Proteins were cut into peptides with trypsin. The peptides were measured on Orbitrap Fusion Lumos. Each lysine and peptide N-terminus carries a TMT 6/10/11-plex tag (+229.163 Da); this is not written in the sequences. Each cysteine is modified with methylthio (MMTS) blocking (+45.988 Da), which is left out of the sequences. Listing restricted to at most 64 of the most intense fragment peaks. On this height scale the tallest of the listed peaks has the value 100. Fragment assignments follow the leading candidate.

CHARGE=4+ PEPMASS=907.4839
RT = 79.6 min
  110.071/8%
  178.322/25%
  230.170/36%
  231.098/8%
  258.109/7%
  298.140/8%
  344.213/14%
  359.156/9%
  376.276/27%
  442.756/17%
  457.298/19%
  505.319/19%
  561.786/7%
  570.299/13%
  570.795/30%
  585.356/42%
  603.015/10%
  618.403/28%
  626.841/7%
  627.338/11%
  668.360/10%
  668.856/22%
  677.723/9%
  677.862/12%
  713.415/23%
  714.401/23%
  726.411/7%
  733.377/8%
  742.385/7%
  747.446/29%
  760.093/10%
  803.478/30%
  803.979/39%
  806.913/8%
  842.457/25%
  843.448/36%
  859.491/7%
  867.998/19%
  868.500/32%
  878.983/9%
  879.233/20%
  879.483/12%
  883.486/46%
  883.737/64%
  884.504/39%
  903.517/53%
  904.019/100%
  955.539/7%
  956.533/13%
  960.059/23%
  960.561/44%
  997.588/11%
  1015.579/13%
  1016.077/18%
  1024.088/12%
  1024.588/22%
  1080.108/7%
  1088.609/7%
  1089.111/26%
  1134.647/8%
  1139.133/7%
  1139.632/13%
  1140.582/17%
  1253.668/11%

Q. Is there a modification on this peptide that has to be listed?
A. Yes, the peptide carries phosphorylation on S7.

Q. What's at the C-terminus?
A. Residue: lysine (K).

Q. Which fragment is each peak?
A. 376.276 (y1) | 505.319 (y2) | 618.403 (y3) | 747.446 (y4) | 884.504 (y5) | 442.756 (y5^2+) | 997.588 (y6) | 1134.647 (y7) | 803.478 (y10^2+) | 867.998 (y11^2+) | 903.517 (y12^2+) | 960.059 (y13^2+) | 1024.088 (y14^2+) | 1088.609 (y15^2+) | 1139.133 (y16^2+) | 344.213 (b1) | 457.298 (b2) | 585.356 (b3) | 713.415 (b4) | 842.457 (b5) | 955.539 (b6) | 859.491 (y11-NH3^2+) | 1015.579 (y14-NH3^2+) | 258.109 (internal-AEG) | 359.156 (internal-TEQ) | 110.071 (immonium H) | 230.170 (tag ion) | 803.979 (y10^2+ iso1) | 868.500 (y11^2+ iso1) | 904.019 (y12^2+ iso1) | 960.561 (y13^2+ iso1) | 1016.077 (y14-NH3^2+ iso1) | 1024.588 (y14^2+ iso1) | 1139.632 (y16^2+ iso1)

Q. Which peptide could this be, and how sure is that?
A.
1) NLQQEIS[+79.9663]DLTEQIAEGGKHIHELEK, 99%

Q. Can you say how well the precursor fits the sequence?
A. We calculate m/z 907.4813, so the error is +2.9 ppm.

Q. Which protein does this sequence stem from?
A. Myosin-4 (Myh4, Q5SX39), residues 1508 to 1532; number of other genes with the same peptide: 1.